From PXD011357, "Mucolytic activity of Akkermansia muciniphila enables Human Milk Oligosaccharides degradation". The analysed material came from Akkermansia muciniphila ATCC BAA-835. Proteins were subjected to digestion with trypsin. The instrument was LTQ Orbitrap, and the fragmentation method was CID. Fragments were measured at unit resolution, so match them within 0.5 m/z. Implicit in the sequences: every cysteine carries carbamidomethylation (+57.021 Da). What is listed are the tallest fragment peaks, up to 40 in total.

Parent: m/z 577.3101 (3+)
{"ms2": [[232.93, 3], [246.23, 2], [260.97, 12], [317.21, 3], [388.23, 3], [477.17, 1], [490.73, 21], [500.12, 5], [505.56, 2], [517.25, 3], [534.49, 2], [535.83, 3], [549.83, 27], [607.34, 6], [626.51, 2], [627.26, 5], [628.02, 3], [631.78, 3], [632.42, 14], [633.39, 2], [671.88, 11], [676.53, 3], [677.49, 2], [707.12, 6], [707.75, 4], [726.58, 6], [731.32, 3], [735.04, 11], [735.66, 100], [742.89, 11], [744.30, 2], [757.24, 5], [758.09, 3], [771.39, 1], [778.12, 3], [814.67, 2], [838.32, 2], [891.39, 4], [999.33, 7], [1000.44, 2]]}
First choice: FLPDKAVDLVDEAAAR
Chance of being right: 99%
Mods: none; Formula: C77H124N20O25; Backbone bonds with an ion: 8 of 15; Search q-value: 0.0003; Source protein: Chaperone protein ClpB (clpB, B2UQD4); Protein positions: 384-399; Observed mass: 1728.908 Da; Stretches of unproven order: F1-L2, P3-V7, D8-L9, A15-R16
Fragment assignments: [(246.23, "y2"), (317.21, "y3"), (388.23, "y4"), (517.25, "y5"), (632.42, "y6"), (731.32, "y7"), (735.66, "y14++"), (490.73, "y14+++"), (260.97, "b2"), (771.39, "b7"), (999.33, "b9"), (549.83, "b10++"), (607.34, "b11++"), (671.88, "b12++"), (742.89, "b14++"), (633.39, "y6 13C"), (1000.44, "b9 13C")]